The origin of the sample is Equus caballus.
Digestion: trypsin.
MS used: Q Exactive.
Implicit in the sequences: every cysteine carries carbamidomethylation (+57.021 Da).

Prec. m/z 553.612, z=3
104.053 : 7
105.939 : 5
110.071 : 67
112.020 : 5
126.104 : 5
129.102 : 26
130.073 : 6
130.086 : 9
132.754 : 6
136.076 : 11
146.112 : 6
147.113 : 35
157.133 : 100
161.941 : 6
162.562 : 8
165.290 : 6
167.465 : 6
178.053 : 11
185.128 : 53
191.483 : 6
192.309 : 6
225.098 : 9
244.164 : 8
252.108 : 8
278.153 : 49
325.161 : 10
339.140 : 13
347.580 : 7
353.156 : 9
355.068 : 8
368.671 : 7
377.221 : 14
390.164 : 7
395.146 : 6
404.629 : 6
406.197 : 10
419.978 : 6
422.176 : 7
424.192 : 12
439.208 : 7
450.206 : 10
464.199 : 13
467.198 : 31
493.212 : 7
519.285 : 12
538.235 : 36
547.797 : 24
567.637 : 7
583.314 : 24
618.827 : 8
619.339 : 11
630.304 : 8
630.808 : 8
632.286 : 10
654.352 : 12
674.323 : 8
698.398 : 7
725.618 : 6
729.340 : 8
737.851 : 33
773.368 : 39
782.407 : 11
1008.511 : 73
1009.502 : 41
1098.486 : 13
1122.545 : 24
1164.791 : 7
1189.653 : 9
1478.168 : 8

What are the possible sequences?
- IAGASHNPEYLEVMK 99%

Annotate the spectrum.
- 157.13: a2
- 1008.51: y8
- 110.07: imm. H
- 185.13: b2
- 278.15: y2
- 773.37: y14²⁺
- 147.11: y1
- 737.85: y13²⁺
- 129.10: y1-H2O
- 1122.55: y9
- 377.22: y3
- 339.14: int SHN
- 136.08: imm. Y
- 619.34: y5
- 782.41: y6
- 632.29: int PEYLE
- 406.20: int EYL
- 225.10: int SH
- 353.16: int GASH
- 130.09: y1-NH3
- 729.34: y13-NH3²⁺
- 252.11: int HN
- 630.81: y10²⁺ 13C
- 630.30: y10²⁺
- 390.16: int PEY
- 104.05: imm. M
- 439.21: b9²⁺

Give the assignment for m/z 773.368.
Peak m/z 773.368 -> y14²⁺: the last 14 residues (AGASHNPEYLEVMK), charge 2+.